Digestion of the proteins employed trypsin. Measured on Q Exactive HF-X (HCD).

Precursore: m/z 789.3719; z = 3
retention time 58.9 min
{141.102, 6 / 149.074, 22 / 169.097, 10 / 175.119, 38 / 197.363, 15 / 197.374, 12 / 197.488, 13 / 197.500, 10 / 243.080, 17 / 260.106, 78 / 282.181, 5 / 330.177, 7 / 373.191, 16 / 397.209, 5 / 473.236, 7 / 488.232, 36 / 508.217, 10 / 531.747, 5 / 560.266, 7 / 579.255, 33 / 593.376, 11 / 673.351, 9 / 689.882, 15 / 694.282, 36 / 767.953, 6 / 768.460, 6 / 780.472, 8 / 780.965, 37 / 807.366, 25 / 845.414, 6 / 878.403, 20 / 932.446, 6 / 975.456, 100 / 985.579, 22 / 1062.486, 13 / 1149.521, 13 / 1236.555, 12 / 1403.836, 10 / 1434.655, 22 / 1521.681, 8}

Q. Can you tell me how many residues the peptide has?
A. 21 residues.

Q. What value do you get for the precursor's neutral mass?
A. That works out to 2365.094 Da: (m/z − 1.00728) × 3.

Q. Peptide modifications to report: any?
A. Yes, this peptide has a diglycine remnant of ubiquitin on K6.

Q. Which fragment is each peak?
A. y9 975.456, b2 260.106, y1 175.119, y9²⁺ 488.232, y6 694.282, y5 579.255, y7 807.366, y14 1434.655, y8 878.403, b2-NH3 243.080, b3 373.191, y10 1062.486, y11 1149.521, y12 1236.555, internal PA 169.097, y4 508.217, y15 1521.681, internal TEK(+114.04)S 560.266, internal K(+114.04)S 330.177, internal TEK(+114.04) 473.236, internal PA-CO 141.102, b7 932.446, b6 845.414, y10²⁺ 531.747, internal PALD 397.209, internal PAL 282.181

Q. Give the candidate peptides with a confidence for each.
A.
1. MQLTEK(+114.04)SPTSSSPALDASMDR (firm, 99%)

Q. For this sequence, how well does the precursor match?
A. Against the calculated m/z of 789.3703, the error is +2.1 ppm.

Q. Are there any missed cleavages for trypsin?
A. No missed cleavages.